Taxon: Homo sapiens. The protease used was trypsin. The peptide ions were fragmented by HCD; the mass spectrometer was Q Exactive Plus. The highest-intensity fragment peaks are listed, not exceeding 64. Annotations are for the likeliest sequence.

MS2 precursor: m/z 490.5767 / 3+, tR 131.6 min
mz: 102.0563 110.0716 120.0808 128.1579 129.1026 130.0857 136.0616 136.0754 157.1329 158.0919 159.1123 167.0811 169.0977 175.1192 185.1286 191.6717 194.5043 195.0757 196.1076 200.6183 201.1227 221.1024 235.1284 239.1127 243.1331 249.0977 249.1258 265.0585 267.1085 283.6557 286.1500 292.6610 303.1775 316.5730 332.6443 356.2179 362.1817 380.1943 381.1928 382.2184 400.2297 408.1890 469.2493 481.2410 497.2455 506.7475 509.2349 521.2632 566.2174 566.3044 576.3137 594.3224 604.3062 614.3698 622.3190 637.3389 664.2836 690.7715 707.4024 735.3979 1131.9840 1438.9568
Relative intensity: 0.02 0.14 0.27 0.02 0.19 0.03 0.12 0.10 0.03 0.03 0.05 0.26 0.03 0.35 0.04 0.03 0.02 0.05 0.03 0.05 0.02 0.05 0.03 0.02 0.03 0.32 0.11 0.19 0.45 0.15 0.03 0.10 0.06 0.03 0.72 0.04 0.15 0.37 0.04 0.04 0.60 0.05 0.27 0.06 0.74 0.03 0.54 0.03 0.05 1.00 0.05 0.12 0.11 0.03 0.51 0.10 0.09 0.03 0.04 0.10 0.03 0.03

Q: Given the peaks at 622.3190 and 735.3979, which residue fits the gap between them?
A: The separation is 113.0789, consistent with leucine or isoleucine (L/I) at residue mass 113.0841.

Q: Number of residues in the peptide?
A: Residue count: 12.

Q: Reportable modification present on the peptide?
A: Yes, record phosphorylation on S9.

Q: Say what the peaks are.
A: 175.1192: y(1) +R | 303.1775: y(2) +Q | 400.2297: y(3) +P | 200.6183: y(3)^2 | 664.2836: y(5) +PS(+79.97) | 332.6443: y(5)^2 | 267.1085: b(2) +EH | 380.1943: b(3) +I | 509.2349: b(4) +E | 622.3190: b(5) +I | 735.3979: b(6) +I | 158.0919: y(1)-NH3 | 286.1500: y(2)-NH3 | 382.2184: y(3)-H2O | 469.2493: y(4)-H3PO4 | 235.1284: y(4)-H3PO4^2 | 566.3044: y(5)-H3PO4 | 283.6557: y(5)-H3PO4^2 | 637.3389: y(6)-H3PO4 | 249.0977: b(2)-H2O | 362.1817: b(3)-H2O | 604.3062: b(5)-H2O | 102.0563: a(1) | 239.1127: a(2) | 481.2410: a(4) | 594.3224: a(5) | 157.1329: int IA-CO | 169.0977: int AP | 185.1286: int IA | 243.1331: int IE | 265.0585: int PS(+79.97) | 356.2179: int IEI | 110.0716: immonium H

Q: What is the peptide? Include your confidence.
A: EHIEIIAPS(+79.97)PQR
Estimated confidence: 0.99
Close rivals: none

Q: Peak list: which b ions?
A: b2, b3, b4, b5 and b6.